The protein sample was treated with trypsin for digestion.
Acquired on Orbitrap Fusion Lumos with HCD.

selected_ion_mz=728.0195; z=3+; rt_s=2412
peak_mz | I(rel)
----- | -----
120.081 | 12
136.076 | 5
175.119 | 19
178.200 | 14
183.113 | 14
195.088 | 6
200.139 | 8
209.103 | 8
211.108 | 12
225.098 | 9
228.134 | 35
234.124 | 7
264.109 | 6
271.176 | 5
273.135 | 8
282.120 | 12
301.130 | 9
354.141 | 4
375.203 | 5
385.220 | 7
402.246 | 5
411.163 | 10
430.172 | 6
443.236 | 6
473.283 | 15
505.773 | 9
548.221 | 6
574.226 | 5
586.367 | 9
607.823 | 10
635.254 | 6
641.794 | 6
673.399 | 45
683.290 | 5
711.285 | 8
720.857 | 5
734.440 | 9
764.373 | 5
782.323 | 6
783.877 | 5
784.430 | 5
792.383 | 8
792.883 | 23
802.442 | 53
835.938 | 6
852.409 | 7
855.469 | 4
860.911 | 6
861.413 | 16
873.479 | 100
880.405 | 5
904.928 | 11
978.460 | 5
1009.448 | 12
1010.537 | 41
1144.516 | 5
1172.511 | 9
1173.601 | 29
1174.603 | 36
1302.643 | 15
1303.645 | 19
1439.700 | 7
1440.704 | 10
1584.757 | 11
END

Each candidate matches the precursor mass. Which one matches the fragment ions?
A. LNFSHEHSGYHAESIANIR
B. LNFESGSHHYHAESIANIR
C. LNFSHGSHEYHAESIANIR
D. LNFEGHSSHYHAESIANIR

Choice C (LNFSHGSHEYHAESIANIR). Counting the matched b and y ions gives 16 for A, 14 for B, 19 for C and 14 for D.

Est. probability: 99%
Assignments: 120.081 immonium F | 136.076 immonium Y | 175.119 y1+ | 195.088 int(HG) | 200.139 a2+ | 209.103 int(HA) | 211.108 b2-NH3+ | 225.098 int(SH) | 228.134 b2+ | 264.109 int(SHG-H2O) | 271.176 y2-NH3+ | 273.135 int(YH-CO) | 282.120 int(SHG) | 301.130 int(YH) | 354.141 int(SHE) | 375.203 b3+ | 385.220 y3-NH3+ | 402.246 y3+ | 411.163 int(GSHE) | 430.172 int(HEY) | 473.283 y4+ | 505.773 y9++ | 586.367 y5+ | 673.399 y6+ | 784.430 y7-H2O+ | 792.383 y14++ | 802.442 y7+ | 852.409 a8+ | 855.469 y8-H2O+ | 860.911 y15++ | 873.479 y8+ | 880.405 b8+ | 1009.448 b9+ | 1010.537 y9+ | 1144.516 a10+ | 1172.511 b10+ | 1173.601 y10+ | 1174.603 y10+ 13C | 1302.643 y11+ | 1303.645 y11+ 13C | 1439.700 y12+ | 1440.704 y12+ 13C